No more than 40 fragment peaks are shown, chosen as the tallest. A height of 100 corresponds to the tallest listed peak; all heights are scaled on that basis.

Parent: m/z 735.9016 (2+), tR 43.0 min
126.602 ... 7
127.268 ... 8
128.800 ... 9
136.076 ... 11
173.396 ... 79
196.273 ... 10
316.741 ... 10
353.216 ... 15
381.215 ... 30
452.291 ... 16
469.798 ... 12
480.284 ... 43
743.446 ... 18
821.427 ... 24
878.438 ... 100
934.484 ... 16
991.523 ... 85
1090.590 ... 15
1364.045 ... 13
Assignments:
m/z 381.215: b4+
m/z 452.291: a5+
m/z 480.284: b5+
m/z 821.427: y7+
m/z 878.438: y8+
m/z 991.523: y9+
m/z 1090.590: y10+
Ranking:
1. [Gln->pyro-Glu]-QGVLVLGPSESFVR	0.90
Modifications: cyclisation to pyroglutamate on the N-terminus | Mass error: +0.6 ppm | Cleavages seen: 4 of 13 | Protein: Helicase IV (helD, A0A0D8FYP0) | Taxon: Ferrimicrobium acidiphilum | Measured neutral mass: 1469.789 Da | Stretches of unproven order: Q1-L4, P8-R14

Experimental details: Sample source (organism): Ferrimicrobium acidiphilum DSM 19497. Sample details: run type: fraction series; strain: DSM 19497; material: cells; fraction: basic reverse phase fraction 11. Enzymatic digestion was performed using trypsin. The mass spectrometer used was Orbitrap Fusion, with HCD as the fragmentation method.